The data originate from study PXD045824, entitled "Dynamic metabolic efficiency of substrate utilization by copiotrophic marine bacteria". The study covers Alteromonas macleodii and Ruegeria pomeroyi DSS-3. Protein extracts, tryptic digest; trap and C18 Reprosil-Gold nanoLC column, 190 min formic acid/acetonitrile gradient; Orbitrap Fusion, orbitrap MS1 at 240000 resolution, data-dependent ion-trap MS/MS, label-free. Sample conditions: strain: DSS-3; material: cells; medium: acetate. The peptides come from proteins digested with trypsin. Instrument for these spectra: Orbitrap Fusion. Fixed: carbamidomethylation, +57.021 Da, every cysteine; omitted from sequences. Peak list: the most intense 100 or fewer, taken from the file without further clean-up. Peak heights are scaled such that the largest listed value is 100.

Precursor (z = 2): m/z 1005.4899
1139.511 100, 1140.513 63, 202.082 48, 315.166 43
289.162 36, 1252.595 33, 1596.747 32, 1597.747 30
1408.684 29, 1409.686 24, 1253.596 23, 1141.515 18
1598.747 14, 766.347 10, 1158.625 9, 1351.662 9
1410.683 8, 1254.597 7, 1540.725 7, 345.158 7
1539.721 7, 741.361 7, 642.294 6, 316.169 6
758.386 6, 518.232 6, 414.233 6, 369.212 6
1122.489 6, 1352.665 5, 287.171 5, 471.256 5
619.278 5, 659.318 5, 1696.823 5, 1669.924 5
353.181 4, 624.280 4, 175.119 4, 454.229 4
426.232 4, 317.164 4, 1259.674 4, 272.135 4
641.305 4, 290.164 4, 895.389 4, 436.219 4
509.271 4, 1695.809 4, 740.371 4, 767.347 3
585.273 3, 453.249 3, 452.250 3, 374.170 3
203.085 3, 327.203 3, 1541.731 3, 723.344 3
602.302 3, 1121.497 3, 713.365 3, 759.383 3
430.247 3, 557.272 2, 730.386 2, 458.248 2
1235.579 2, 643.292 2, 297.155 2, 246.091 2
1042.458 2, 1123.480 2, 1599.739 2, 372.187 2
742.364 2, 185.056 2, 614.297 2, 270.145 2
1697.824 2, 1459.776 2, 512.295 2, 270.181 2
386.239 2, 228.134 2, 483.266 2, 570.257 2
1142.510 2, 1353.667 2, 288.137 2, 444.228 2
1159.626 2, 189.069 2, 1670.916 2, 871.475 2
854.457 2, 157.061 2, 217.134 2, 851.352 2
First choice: SNLVGMGVIPFEFTGGDNR
Assignment confidence: confident, 99%
PTMs: none
Elemental formula: C88H136N24O28S
Error: -1.2 ppm
Intensity explained: 89%
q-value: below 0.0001
Source protein: Aconitate hydratase (acnA, Q5LR20)
Species: Ruegeria pomeroyi
Precursor neutral mass: 2008.965 Da
Fragment assignments:
1139.511,y10
1140.513,y10 13C
202.082,b2
315.166,b3
289.162,y2
1252.595,y11
1596.747,y15
1597.747,y15 13C
1408.684,y13
1409.686,y13 13C
1253.596,y11 13C
1141.515,y10 13C2
1598.747,y15 13C2
766.347,y7
1351.662,y12
1410.683,y13 13C2
1254.597,y11 13C2
1540.725,y14 13C
345.158,VGMG internal
1539.721,y14
741.361,b8-NH3
642.294,b7-NH3
316.169,b3 13C
758.386,b8
518.232,y5
414.233,b4
1122.489,y10-NH3
1352.665,y12 13C
287.171,a3
471.256,b5
619.278,y6
659.318,b7
1696.823,y16 13C
175.119,y1
454.229,b5-NH3
272.135,y2-NH3
641.305,b7-H2O
290.164,y2 13C
895.389,y8
1695.809,y16
740.371,b8-H2O
767.347,y7 13C
585.273,b6-NH3
453.249,b5-H2O
374.170,PFE internal
203.085,b2 13C
327.203,NLV internal
1541.731,y14 13C2
1121.497,y10-H2O
759.383,b8 13C
730.386,a8
1235.579,y11-NH3
643.292,b7-NH3 13C
297.155,b3-H2O
246.091,GMG internal
1042.458,y9
1599.739,y15 13C3
742.364,b8-NH3 13C
185.056,b2-NH3
1697.824,y16 13C2
270.181,LVG internal
386.239,a4
228.134,NL internal
570.257,y10++
1142.510,y10 13C3
1353.667,y12 13C2
288.137,VGM internal
189.069,GM internal
871.475,b9